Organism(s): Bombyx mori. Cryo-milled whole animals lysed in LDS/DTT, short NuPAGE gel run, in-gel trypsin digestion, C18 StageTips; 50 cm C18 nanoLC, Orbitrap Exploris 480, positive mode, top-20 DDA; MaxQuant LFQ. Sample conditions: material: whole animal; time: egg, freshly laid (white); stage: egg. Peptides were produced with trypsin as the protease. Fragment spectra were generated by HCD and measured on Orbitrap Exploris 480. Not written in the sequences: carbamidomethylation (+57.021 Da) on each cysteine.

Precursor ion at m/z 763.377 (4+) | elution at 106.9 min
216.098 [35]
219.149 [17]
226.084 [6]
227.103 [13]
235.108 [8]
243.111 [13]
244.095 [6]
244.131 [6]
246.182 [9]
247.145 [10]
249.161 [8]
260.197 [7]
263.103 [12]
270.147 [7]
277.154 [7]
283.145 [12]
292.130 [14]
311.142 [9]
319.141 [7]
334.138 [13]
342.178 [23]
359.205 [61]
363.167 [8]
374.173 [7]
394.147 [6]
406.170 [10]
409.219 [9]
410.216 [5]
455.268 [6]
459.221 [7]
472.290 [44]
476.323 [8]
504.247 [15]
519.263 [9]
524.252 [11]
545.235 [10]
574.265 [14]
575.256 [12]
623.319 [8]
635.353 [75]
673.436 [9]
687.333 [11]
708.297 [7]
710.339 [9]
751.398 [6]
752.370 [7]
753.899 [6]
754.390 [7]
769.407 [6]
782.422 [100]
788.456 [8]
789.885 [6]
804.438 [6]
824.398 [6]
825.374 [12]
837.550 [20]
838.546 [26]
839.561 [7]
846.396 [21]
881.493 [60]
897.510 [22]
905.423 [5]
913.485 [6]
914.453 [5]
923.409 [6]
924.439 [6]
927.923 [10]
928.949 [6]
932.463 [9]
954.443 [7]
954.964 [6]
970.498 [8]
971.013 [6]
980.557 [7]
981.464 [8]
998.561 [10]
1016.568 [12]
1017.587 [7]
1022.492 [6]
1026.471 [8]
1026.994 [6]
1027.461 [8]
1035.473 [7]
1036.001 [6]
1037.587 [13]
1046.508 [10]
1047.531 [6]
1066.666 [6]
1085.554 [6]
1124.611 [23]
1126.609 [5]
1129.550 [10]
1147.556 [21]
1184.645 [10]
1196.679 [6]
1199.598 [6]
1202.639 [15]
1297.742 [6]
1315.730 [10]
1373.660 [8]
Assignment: (+43.01)-KYHLNAYNTPEFGNYASGVVFYLPSR (unlikely)
Observed mass: 3049.479 Da
Peak annotations: 359.205 [y3]; 472.290 [y4]; 635.353 [y5]; 782.422 [y6]; 881.493 [y7]; 980.557 [y8]; 1037.587 [y9]; 1124.611 [y10]; 524.252 [b8(2+)]; 342.178 [y3-NH3]; 455.268 [y4-NH3]; 1027.461 [b18-NH3(2+)]; 216.098 [internal-ASG]; 244.131 [internal-SGV]; 319.141 [internal-FGN]; 374.173 [internal-PEF]; 406.170 [internal-GNYA]; 545.235 [internal-PEFGN]; 708.297 [internal-PEFGNY]